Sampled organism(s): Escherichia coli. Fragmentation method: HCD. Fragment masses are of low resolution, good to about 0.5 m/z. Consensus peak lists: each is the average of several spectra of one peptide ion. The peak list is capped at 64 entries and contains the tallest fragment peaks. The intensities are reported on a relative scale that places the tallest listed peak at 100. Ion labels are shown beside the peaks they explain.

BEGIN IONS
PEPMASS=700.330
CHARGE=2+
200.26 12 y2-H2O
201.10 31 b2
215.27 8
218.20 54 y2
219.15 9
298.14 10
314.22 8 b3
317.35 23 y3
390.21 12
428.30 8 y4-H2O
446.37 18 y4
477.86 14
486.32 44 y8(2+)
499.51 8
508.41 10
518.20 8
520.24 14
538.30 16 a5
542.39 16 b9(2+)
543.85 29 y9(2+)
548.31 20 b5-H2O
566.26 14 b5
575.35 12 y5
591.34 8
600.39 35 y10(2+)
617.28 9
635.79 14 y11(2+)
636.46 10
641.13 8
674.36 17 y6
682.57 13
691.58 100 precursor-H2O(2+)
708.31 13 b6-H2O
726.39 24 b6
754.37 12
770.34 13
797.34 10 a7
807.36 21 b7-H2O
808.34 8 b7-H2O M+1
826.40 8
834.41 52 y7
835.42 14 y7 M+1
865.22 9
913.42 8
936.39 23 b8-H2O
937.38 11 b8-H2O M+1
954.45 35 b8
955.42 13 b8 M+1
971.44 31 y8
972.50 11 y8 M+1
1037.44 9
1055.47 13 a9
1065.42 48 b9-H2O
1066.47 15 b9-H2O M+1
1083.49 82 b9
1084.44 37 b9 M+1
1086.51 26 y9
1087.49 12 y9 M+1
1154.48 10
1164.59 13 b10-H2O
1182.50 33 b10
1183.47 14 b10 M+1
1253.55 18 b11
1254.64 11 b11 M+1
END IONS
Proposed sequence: EALDHC[Carbamidomethyl]VEEVAK
Confidence: high
Elemental formula: C58H94N16O22S
Explained intensity: 83%
Bonds covered: 11 of 11
From protein: 2,3-bisphosphoglycerate-independent phosphoglycerate mutase (gpmI, P37689)
Position in protein: 419-430
Residues whose order the peaks leave open: none